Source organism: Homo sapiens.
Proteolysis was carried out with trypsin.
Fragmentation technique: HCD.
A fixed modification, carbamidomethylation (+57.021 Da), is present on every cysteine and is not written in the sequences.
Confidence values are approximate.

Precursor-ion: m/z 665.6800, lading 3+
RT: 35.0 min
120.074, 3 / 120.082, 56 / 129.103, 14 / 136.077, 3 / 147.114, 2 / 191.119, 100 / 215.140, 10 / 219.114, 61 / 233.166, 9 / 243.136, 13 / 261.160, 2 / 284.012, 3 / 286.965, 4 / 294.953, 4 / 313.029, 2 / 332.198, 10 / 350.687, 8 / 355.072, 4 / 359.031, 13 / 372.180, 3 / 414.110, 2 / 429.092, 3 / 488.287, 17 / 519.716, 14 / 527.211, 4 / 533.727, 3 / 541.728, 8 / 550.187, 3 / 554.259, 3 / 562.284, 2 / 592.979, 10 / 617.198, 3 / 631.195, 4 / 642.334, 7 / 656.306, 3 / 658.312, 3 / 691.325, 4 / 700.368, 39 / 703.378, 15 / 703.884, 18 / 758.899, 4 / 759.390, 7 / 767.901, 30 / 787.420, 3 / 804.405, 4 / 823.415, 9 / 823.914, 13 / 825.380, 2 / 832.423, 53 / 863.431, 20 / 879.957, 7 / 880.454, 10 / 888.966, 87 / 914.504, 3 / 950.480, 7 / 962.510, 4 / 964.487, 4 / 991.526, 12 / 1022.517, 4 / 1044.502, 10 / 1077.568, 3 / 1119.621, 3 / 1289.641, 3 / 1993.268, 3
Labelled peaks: a2 at 191.12, y15++ at 888.97, b2 at 219.11, immonium F at 120.08, y14++ at 832.42, y6 at 700.37, y13++ at 767.90, y7 at 863.43, y12++ M+1 at 703.88, y4 at 488.29, y12++ at 703.38, y1-H2O at 129.10, internal LE at 243.14, y14-NH3++ at 823.91, y8 at 991.53, y15-NH3++ at 880.45, internal LE-CO at 215.14, y15+++ at 592.98, b3 at 332.20, internal FL-CO at 233.17, y14-H2O++ at 823.42, y6++ at 350.69, y13-NH3++ at 759.39, y15-H2O++ at 879.96, y13-H2O++ at 758.90, immonium Y at 136.08, y9 at 1119.62, internal PDNQV at 554.26, internal LEE at 372.18, internal FL at 261.16, y1 at 147.11
Top candidate: AFLEETNAKKYPDNQVK (confidence 0.99)
Modifications: none; Error: +3.6 ppm; Explained intensity: 82%; Cleavages seen: 10 of 16; Protein match: Dedicator of cytokinesis protein 10 (DOCK10, Q96BY6); Species: Homo sapiens